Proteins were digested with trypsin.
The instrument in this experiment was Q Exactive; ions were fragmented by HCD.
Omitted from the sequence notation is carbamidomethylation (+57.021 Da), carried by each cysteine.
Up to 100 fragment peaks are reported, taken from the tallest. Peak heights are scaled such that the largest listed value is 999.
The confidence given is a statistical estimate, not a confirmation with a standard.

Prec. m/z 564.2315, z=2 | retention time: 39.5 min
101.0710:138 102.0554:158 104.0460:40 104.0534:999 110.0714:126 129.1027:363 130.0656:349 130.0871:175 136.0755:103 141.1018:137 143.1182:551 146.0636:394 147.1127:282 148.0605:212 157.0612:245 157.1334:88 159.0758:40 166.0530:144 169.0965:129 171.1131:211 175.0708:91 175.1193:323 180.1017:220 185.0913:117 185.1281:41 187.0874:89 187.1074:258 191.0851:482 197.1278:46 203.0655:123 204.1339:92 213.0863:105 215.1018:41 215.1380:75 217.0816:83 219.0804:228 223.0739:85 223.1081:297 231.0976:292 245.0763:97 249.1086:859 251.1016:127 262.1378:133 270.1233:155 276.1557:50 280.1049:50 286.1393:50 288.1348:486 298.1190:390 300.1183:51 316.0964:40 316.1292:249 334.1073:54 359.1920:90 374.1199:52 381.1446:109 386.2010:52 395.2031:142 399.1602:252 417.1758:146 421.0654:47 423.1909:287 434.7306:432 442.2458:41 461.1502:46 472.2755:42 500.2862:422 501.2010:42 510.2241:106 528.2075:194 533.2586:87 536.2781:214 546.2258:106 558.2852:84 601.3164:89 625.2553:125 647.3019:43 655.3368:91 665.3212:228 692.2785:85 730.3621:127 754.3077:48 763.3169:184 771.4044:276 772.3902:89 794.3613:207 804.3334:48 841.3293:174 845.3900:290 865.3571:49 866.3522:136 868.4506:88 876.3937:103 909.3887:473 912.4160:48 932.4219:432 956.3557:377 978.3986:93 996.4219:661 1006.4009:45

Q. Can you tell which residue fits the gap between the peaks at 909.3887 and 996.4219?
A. Gap of 87.0332 observed, consistent with residue mass 87.0320 for serine (S).

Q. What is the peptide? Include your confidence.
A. MSDEEIM(+15.99)EK (prob. 99%)

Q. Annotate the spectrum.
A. 102.0554 [imm. E], 104.0534 [imm. M], 129.1027 [y(1)-H2O], 130.0871 [y(1)-NH3], 147.1127 [y(1)], 191.0851 [a(2)], 219.0804 [b(2)], 276.1557 [y(2)], 316.0964 [b(3)-H2O], 334.1073 [b(3)], 359.1920 [y(3)-CH4SO], 374.1199 [internal DEE], 423.1909 [y(3)], 461.1502 [internal SDEE], 472.2755 [y(4)-CH4SO], 536.2781 [y(4)], 601.3164 [y(5)-CH4SO], 647.3019 [y(5)-H2O], 665.3212 [y(5)], 730.3621 [y(6)-CH4SO], 794.3613 [y(6)], 845.3900 [y(7)-CH4SO], 909.3887 [y(7)], 932.4219 [y(8)-CH4SO], 996.4219 [y(8)]

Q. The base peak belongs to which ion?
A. The ion observed at m/z 104.0534 is imm. M. It represents the immonium ion of methionine.

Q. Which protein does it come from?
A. non-specific serine/threonine protein kinase (PAK2, E1BS97, Gallus gallus), residues 224 to 232.